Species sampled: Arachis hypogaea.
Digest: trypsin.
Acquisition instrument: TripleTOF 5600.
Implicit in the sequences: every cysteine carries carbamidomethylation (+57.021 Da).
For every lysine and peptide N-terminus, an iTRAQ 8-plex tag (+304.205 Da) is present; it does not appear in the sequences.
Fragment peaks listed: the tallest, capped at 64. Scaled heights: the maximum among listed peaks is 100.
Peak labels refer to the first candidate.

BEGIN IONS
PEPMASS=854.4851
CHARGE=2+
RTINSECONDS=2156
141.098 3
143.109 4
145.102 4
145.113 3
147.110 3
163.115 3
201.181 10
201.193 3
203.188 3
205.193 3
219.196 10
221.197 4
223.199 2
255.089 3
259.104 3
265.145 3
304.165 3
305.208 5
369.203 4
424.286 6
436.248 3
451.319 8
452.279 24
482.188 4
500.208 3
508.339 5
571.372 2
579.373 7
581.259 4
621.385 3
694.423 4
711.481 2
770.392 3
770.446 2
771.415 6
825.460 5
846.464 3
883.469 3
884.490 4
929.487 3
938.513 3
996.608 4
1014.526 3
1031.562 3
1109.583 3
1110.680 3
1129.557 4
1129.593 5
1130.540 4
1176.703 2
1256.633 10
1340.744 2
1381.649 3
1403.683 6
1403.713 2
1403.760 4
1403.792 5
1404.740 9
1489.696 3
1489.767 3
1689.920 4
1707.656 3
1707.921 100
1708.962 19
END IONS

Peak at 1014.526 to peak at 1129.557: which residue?
Between the peaks lies a gap of 115.031, matching aspartate (D), for which the residue mass is 115.027.

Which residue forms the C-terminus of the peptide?
Residue: lysine (K).

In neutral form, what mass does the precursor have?
It comes to 1706.956 Da, via (m/z − 1.00728) × 2.

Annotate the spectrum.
{"1707.921": "parent", "452.279": "b1", "1256.633": "y9", "451.319": "y1", "579.373": "y3", "424.286": "a1", "508.339": "y2", "825.460": "y5", "1129.557": "b7", "1014.526": "b6", "938.513": "y6", "1109.583": "y8"}

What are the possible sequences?
FFGNLMDAGK
P(correct): 99%
Alternatives: none